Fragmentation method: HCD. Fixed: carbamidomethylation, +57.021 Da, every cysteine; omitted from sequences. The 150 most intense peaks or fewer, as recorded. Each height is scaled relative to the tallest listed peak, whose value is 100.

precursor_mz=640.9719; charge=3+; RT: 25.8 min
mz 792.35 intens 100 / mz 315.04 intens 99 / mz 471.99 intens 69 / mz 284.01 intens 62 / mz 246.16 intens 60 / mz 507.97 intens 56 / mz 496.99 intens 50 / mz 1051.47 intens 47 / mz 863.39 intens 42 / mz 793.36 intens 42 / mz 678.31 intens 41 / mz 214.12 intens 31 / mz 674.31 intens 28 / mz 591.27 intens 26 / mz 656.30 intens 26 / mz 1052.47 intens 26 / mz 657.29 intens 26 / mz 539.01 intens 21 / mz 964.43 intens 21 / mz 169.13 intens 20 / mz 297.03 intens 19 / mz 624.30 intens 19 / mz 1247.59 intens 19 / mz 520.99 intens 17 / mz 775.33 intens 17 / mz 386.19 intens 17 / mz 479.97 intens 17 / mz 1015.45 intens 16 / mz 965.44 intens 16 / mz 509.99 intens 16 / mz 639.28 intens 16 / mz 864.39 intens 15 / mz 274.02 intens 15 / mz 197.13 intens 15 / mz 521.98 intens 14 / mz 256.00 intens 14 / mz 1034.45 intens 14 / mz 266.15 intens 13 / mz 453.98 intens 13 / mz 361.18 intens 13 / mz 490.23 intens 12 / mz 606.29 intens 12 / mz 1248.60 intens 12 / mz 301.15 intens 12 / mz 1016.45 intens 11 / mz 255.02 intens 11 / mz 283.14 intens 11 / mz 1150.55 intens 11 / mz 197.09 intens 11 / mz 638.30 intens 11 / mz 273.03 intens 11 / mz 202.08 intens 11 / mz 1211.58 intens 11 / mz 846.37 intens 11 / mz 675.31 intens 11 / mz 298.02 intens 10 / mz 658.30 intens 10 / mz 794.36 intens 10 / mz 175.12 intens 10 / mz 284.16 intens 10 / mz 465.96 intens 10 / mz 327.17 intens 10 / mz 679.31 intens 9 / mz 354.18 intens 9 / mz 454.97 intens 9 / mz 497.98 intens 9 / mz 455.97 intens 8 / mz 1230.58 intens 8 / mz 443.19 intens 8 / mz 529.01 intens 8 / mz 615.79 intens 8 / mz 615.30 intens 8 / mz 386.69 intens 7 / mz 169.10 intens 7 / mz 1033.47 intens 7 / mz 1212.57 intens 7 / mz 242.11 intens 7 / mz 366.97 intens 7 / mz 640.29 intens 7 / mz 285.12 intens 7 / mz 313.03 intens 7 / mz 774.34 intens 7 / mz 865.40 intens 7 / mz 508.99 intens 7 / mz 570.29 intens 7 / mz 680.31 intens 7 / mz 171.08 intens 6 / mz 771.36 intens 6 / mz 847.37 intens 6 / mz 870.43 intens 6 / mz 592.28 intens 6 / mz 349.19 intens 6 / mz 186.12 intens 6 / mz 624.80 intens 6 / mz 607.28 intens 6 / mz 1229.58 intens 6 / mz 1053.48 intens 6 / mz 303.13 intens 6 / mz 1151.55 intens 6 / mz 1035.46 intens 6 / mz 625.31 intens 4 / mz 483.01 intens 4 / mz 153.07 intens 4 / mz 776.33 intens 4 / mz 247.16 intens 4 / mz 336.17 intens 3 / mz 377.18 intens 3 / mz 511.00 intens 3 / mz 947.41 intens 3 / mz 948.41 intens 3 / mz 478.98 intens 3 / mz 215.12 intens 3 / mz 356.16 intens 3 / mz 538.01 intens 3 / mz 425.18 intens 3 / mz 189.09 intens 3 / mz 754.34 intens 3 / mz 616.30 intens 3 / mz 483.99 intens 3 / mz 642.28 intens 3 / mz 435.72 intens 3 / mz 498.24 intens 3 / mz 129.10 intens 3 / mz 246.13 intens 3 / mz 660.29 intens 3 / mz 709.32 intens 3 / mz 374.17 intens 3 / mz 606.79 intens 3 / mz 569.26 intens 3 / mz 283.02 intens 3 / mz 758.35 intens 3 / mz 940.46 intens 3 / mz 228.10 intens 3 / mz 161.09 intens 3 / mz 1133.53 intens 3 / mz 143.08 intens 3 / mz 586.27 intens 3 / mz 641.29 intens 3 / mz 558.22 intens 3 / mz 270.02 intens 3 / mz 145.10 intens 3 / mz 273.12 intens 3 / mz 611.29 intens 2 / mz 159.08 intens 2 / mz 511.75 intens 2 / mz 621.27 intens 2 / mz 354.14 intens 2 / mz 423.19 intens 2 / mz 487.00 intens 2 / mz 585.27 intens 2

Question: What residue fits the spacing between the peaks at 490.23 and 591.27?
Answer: The spacing of 101.04 matches threonine (T), whose residue mass is 101.05.

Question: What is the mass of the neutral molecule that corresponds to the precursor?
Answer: Subtract 1.00728 from the m/z and multiply the result by 3: 1919.894 Da.

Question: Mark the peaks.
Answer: 175.12 is y1+, 246.16 is y2+, 361.18 is y3+, 490.23 is y4+, 591.27 is y5+, 678.31 is y6+, 792.35 is y7+, 863.39 is y8+, 964.43 is y9+, 1051.47 is y10+, 1150.55 is y11+, 1247.59 is y12+, 624.30 is y12++, 214.12 is b2+, 301.15 is b3+, 674.31 is b8+, 771.36 is b9+, 870.43 is b10+, 660.29 is y6-H2O+, 774.34 is y7-H2O+, 775.33 is y7-NH3+, 423.19 is y8-H2O++, 947.41 is y9-NH3+, 1033.47 is y10-H2O+, 1034.45 is y10-NH3+, 1229.58 is y12-H2O+, 615.30 is y12-H2O++, 615.79 is y12-NH3++, 197.09 is b2-NH3+, 283.14 is b3-H2O+, 354.18 is b4-H2O+, 585.27 is b7-H2O+, 656.30 is b8-H2O+, 754.34 is b9-NH3+, 186.12 is a2+, 159.08 is internal-SA, 161.09 is internal-ST-CO, 169.10 is internal-AP, 169.13 is internal-PV-CO, 171.08 is internal-ST-H2O, 189.09 is internal-ST, 197.13 is internal-PV, 202.08 is internal-NS, 266.15 is internal-PVS-H2O, 273.12 is internal-NSA, 284.16 is internal-PVS, 285.12 is internal-NST-H2O, 303.13 is internal-NST, 374.17 is internal-STAN, 570.29 is internal-PVSTAN, 215.12 is b2+ iso1, 247.16 is y2+ iso1, 592.28 is y5+ iso1, 616.30 is y12-NH3++ iso1, 624.80 is y12++ iso1, 625.31 is y12++ iso2, 675.31 is b8+ iso1, 679.31 is y6+ iso1, 680.31 is y6+ iso2, 776.33 is y7-NH3+ iso1, 793.36 is y7+ iso1, 794.36 is y7+ iso2, 864.39 is y8+ iso1, 865.40 is y8+ iso2, 948.41 is y9-NH3+ iso1, 965.44 is y9+ iso1, 1052.47 is y10+ iso1, 1053.48 is y10+ iso2, 1151.55 is y11+ iso1, 1230.58 is y12-H2O+ iso1, 1248.60 is y12+ iso1

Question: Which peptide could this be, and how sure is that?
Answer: VNSAGSSAPVSTANSTEDAR
P(correct): 0.99